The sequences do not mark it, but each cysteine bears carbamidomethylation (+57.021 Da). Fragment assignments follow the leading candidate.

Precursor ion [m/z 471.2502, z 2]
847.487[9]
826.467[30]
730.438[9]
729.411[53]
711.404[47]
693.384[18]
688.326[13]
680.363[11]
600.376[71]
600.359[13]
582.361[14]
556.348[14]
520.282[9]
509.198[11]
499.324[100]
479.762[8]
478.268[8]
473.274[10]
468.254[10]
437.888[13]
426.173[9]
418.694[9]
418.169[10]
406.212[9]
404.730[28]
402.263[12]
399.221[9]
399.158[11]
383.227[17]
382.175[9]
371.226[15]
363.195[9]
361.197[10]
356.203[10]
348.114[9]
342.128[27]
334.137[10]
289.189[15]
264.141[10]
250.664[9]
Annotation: 289.189 (y3), 499.324 (y5), 600.376 (y6), 729.411 (y7), 826.467 (y8), 342.128 (b3), 582.361 (y6-H2O), 711.404 (y7-H2O), 356.203 (y7-H2O²⁺), 404.730 (y8-H2O²⁺), 383.227 (internal TPIA)
Possible identities:
1) DPETPIAAK 99%
Chemical formula: C41H68N10O15 | Calculated mass: 940.4866 Da | Explained intensity: 57% | Protein match: DUF1232 domain-containing protein (CCNA_00122, A0A0H3C3T9) | Residues: 65-73 | Organism: Caulobacter vibrioides | Residues whose order the peaks leave open: P5-I6, A7-K9

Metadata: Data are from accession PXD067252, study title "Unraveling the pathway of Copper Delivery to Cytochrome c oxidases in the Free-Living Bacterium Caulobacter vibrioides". The sample under study is from Caulobacter vibrioides NA1000. The sample: strain: NA1000; material: whole cells. Proteins were digested with trypsin. Acquired on timsTOF Pro.